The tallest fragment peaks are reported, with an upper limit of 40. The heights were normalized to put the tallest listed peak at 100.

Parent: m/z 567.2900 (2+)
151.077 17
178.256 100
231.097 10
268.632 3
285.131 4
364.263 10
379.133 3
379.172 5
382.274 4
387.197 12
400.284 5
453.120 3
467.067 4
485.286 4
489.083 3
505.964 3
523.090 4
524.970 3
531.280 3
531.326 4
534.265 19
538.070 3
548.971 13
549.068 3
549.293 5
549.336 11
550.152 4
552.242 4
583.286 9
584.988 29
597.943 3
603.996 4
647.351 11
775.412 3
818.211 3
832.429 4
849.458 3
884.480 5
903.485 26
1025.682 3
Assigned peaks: {"231.097": "y2", "387.197": "y3", "534.265": "y4", "583.286": "b6-NH3", "647.351": "y5", "775.412": "y6", "832.429": "y7", "903.485": "b8"}
Possible sequences:
1. GPFGQIFRPD - tentative, 50%
2. GPFGQLFRPD - tentative, 50%
Observed mass: 1132.565 Da

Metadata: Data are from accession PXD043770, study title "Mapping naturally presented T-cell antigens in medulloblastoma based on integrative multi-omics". Organism of origin: Homo sapiens. Conditions of this sample: material: brain tumor tissue; clinical group: medulloblastoma; extract: HLA class I immunoprecipitation (W6/32). Which protease was used? None; the peptides were measured undigested. Which instrument and fragmentation? Orbitrap Fusion Lumos and CID.